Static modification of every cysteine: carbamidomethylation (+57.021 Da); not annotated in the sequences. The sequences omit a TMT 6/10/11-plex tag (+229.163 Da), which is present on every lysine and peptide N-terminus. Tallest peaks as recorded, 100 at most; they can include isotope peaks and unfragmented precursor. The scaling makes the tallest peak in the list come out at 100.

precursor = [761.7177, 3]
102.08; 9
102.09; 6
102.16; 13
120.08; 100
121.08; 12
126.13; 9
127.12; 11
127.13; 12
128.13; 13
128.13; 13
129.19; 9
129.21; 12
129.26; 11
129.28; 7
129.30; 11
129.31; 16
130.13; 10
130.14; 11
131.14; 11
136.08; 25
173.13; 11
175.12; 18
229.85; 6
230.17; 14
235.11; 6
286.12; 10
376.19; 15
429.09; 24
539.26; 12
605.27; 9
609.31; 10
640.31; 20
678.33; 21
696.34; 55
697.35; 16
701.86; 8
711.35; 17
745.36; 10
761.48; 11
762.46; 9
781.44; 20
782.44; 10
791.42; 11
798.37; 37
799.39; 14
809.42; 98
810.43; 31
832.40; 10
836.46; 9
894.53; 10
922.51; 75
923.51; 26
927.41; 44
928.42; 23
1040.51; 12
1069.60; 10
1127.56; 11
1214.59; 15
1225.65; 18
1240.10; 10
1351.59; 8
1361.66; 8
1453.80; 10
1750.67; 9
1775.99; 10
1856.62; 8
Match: YSESLLFSSLESATYSNR [high]
Calculated monoisotopic mass: 2282.1269 Da; Precursor mass error: +1.9 ppm; Protein: Mitochondrial import receptor subunit TOM34 (Tomm34, Q3KRD5); Protein positions: 216-233; Neutral mass: 2282.131 Da
Annotated peaks:
- y1, 175.12
- y3, 376.19
- y4, 539.26
- y5, 640.31
- y6, 711.35
- y7, 798.37
- y8, 927.41
- y9, 1040.51
- y10, 1127.56
- y11, 1214.59
- y12, 1361.66
- b3, 609.31
- b4, 696.34
- b5, 809.42
- b6, 922.51
- b7, 1069.60
- b4-H2O, 678.33
- b5-H2O, 791.42
- b9-H2O, 1225.65
- FS internal, 235.11
- immonium F, 120.08
- immonium Y, 136.08
- tag ion, 230.17
- tag reporter, 126.13
- tag reporter, 127.12
- tag reporter, 127.13
- tag reporter, 128.13
- tag reporter, 128.13
- tag reporter, 130.13
- tag reporter, 130.14
- tag reporter, 131.14
- immonium F 13C, 121.08
- b4 13C, 697.35
- b5 13C, 810.43
- b6 13C, 923.51
- y8 13C, 928.42

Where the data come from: Sample source (organism): Rattus norvegicus. Recorded for this sample: strain: INS-1E; material: cell lysate; medium: Krebs-Ringer bicarbonate HEPES buffer; multiplexed conditions: high glucose 16.7 mM and low glucose 2.5 mM at 5, 30 and 60 min. Peptides were generated by digestion with trypsin. Instrument | LTQ Orbitrap Elite.